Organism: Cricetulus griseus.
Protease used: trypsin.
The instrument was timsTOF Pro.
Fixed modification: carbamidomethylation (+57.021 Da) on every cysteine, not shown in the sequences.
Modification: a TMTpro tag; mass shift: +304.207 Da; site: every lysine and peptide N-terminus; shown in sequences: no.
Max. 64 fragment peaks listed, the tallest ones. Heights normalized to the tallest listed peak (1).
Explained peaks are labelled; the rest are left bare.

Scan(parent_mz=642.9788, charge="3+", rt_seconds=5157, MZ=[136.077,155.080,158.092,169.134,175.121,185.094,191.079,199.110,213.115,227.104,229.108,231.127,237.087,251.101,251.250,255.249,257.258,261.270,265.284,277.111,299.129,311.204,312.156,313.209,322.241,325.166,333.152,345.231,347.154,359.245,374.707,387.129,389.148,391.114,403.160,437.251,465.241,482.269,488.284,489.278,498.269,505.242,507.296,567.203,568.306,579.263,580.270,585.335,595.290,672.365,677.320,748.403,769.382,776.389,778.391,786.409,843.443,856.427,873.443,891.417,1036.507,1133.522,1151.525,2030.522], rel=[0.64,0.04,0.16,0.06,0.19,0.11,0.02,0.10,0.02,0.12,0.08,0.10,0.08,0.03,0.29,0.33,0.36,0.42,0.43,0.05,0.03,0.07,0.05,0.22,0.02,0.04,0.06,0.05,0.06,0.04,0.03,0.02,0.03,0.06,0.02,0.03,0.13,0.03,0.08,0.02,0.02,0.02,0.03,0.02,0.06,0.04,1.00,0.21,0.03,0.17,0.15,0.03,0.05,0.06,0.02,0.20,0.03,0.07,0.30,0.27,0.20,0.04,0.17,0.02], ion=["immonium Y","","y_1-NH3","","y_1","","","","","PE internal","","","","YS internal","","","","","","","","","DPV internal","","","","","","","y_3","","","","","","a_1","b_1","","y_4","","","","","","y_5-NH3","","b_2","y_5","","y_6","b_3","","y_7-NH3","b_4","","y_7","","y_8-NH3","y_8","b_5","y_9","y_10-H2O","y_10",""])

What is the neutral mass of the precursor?
(m/z − 1.00728) × 3 = 1925.915 Da.

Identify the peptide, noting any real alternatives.
* CDPVDYSNSPEALR - 0.99